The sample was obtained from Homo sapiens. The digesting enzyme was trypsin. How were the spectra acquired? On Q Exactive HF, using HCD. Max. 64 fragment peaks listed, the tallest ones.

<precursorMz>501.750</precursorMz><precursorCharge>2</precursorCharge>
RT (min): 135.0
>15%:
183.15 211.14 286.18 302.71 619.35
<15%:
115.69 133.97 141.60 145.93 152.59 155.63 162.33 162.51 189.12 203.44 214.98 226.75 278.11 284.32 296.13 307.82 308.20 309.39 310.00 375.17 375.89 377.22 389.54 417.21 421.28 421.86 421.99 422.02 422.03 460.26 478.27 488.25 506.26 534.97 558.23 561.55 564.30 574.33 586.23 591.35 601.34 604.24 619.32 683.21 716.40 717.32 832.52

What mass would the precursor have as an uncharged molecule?
The expression (m/z − 1.00728) × 2 evaluates to 1001.485 Da.

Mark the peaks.
189.12 is y_2 +LG | 286.18 is y_3 +P | 604.24 is b_5 | 717.32 is b_6 +L | 296.13 is b_3-H3PO4 | 506.26 is b_5-H3PO4 | 586.23 is b_5-H2O | 619.35 is b_6-H3PO4 | 716.40 is b_7-H3PO4 | 183.15 is internal PL-CO | 211.14 is internal PL | 308.20 is internal PPL | 421.28 is internal PPLL

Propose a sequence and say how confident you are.
ES[+79.9663]PPLLPLG 0.99

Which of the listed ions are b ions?
b5 and b6.